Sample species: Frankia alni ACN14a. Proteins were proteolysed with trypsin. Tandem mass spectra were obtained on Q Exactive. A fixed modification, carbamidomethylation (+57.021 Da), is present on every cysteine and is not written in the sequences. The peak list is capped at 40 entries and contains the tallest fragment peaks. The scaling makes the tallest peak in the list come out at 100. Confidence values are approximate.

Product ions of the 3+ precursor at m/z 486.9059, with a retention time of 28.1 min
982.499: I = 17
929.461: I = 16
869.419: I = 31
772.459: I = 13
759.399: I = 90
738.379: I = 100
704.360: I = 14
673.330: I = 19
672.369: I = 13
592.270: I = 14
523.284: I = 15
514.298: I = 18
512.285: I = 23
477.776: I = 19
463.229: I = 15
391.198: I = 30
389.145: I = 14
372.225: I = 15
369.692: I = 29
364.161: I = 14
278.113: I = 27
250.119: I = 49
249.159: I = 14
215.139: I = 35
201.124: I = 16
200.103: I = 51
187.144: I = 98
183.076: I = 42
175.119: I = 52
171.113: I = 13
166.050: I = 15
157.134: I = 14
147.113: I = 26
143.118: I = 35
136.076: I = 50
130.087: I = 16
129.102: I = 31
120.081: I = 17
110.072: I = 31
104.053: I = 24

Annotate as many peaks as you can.
147.113 y1+, 512.285 y4+, 738.379 y6+, 369.692 y6++, 869.419 y7+, 982.499 y8+, 463.229 y11+++, 200.103 b2+, 129.102 y1-H2O+, 130.087 y1-NH3+, 183.076 b2-NH3+, 364.161 int PEH, 391.198 int NYL, 592.270 int PEHVE, 104.053 imm. M, 110.072 imm. H, 136.076 imm. Y

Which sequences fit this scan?
AQNYLMPEHVEK
Probability correct: 99%